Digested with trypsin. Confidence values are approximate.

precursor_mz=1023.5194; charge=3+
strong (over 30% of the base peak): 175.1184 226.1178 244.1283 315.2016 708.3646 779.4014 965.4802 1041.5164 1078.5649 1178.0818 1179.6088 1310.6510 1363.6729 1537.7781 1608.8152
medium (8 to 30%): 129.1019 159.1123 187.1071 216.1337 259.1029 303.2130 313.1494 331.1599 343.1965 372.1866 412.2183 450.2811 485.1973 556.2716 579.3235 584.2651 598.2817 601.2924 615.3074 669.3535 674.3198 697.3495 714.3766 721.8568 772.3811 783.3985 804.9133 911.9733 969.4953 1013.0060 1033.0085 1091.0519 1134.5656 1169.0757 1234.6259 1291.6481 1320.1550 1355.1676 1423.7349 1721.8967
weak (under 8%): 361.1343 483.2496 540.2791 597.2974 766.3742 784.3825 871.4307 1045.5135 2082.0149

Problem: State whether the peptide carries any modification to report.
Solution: No, there is none to report.

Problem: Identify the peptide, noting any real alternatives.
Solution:
1. VSGVSGNLSSVGSDTLANLMTLWAEEFKR, probability 99%

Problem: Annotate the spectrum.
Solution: [(175.1184, "y1"), (303.2130, "y2"), (450.2811, "y3"), (579.3235, "y4"), (708.3646, "y5"), (779.4014, "y6"), (965.4802, "y7"), (1078.5649, "y8"), (1179.6088, "y9"), (1310.6510, "y10"), (1423.7349, "y11"), (1537.7781, "y12"), (1608.8152, "y13"), (804.9133, "y13++"), (1721.8967, "y14"), (911.9733, "y15++"), (969.4953, "y16++"), (1013.0060, "y17++"), (2082.0149, "y18"), (1041.5164, "y18++"), (1091.0519, "y19++"), (1134.5656, "y20++"), (1178.0818, "y21++"), (1234.6259, "y22++"), (1291.6481, "y23++"), (1320.1550, "y24++"), (1363.6729, "y25++"), (187.1071, "b2"), (244.1283, "b3"), (343.1965, "b4"), (601.2924, "b7"), (714.3766, "b8"), (1033.0085, "y18-NH3++"), (1169.0757, "y21-H2O++"), (1355.1676, "y25-NH3++"), (226.1178, "b3-H2O"), (412.2183, "b5-H2O"), (584.2651, "b7-NH3"), (697.3495, "b8-NH3"), (783.3985, "b9-H2O"), (784.3825, "b9-NH3"), (159.1123, "a2"), (216.1337, "a3"), (315.2016, "a4"), (259.1029, "internal SGN"), (331.1599, "internal SGVS"), (361.1343, "internal GSDT"), (372.1866, "internal SGNL")]

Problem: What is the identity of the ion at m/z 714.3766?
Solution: The ion b8 gives the peak at m/z 714.3766; it corresponds to the first 8 residues (VSGVSGNL), charge 1+.

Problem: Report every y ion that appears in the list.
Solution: y1, y2, y3, y4, y5, y6, y7, y8, y9, y10, y11, y12, y13, y14, y15, y16, y17, y18, y19, y20, y21, y22, y23, y24 and y25.